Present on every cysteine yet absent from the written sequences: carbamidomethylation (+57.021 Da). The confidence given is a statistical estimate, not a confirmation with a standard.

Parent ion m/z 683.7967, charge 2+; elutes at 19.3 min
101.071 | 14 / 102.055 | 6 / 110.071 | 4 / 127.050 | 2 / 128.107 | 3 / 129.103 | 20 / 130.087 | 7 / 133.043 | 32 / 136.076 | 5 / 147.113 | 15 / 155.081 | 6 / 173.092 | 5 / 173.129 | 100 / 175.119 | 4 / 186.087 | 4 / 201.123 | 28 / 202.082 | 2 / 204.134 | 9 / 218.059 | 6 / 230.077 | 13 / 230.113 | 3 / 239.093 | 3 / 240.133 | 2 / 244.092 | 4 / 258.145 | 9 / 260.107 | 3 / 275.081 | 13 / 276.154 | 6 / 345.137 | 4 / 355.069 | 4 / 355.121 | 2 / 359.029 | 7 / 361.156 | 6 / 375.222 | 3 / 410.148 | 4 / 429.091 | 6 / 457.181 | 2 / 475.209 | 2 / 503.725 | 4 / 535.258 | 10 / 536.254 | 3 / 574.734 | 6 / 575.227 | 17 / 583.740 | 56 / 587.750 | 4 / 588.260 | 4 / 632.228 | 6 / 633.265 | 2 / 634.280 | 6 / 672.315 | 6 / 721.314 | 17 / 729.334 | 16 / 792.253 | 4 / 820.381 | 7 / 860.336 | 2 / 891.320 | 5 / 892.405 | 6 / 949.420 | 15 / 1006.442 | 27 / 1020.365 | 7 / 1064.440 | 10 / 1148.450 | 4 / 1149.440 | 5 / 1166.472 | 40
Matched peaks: 147.11 y1 | 276.15 y2 | 375.22 y3 | 535.26 y4 | 672.32 y5 | 729.33 y6 | 892.41 y7 | 949.42 y8 | 475.21 y8^2+ | 1006.44 y9 | 503.73 y9^2+ | 1166.47 y10 | 583.74 y10^2+ | 633.27 y11^2+ | 201.12 b2 | 361.16 b3 | 129.10 y1-18 | 130.09 y1-17 | 258.15 y2-18 | 1148.45 y10-18 | 1149.44 y10-17 | 574.73 y10-18^2+ | 575.23 y10-17^2+ | 457.18 b5-18 | 173.13 a2 | 218.06 CG internal | 260.11 VC internal | 275.08 CGG internal | 355.12 GHC internal | 102.06 immonium E | 110.07 immonium H | 133.04 immonium C(cam) | 136.08 immonium Y
Top hit: TVCGGYGHCVEK
P(correct): 99%
Modified residues: only the fixed ones; Molecular formula: C56H87N17O19S2; Theoretical neutral mass: 1365.5806 Da; Error: -1.2 ppm; Share of listed intensity explained: 73%; Backbone bonds with an ion: 11 of 11; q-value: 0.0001; Neutral mass: 1365.579 Da; Order not fixed by the main ion series: none

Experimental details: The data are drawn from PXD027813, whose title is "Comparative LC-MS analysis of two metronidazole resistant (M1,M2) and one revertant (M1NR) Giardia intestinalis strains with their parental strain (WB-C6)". Species: Giardia lamblia ATCC 50803. Sample details: material: trophozoite cells; medium: TYI-S-33; strain: WB-C6; genotype: parental, metronidazole sensitive. enzyme=trypsin. The peptide ions were fragmented by HCD; the mass spectrometer was Q Exactive Plus.